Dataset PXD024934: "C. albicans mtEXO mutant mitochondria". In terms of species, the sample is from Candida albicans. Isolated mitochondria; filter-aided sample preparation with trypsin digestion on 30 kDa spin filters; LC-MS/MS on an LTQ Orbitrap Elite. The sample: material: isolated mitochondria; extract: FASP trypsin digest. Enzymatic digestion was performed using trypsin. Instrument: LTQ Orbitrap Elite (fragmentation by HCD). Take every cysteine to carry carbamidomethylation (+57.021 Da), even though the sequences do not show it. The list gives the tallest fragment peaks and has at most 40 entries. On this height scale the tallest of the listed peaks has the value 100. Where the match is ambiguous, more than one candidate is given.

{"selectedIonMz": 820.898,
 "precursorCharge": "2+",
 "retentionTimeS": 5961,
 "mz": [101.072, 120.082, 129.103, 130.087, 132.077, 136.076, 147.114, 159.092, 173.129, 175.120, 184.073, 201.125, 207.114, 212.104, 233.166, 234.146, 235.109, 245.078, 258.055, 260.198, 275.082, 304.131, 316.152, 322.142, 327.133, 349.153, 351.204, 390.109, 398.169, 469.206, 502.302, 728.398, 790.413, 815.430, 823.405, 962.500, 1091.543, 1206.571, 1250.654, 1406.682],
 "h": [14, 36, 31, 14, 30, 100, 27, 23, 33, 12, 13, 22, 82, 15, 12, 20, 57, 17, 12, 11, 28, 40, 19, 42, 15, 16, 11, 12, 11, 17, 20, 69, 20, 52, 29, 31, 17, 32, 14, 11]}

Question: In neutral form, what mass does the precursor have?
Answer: In daltons, 1639.781, from (m/z − 1.00728) × 2.

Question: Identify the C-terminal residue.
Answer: The residue is lysine (K).

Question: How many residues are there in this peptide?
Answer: It has 14 residues.

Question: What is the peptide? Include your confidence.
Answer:
1) AYSLDEFSPENQLK - very high

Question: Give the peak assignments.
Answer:
101.072  Q immonium
120.082  F immonium
129.103  y1-18
130.087  y1-17
136.076  Y immonium
147.114  y1
173.129  internal SL-28
201.125  internal SL
207.114  a2
235.109  b2
245.078  internal DE
260.198  y2
304.131  b3-18
316.152  internal SLD
322.142  b3
469.206  internal PENQ
502.302  y4
728.398  y6
815.430  y7
962.500  y8
1091.543  y9
1206.571  y10
1406.682  y12

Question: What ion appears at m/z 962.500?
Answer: m/z 962.500 = y8; the last 8 residues (FSPENQLK), charge 1+.

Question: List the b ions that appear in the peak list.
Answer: b2 and b3.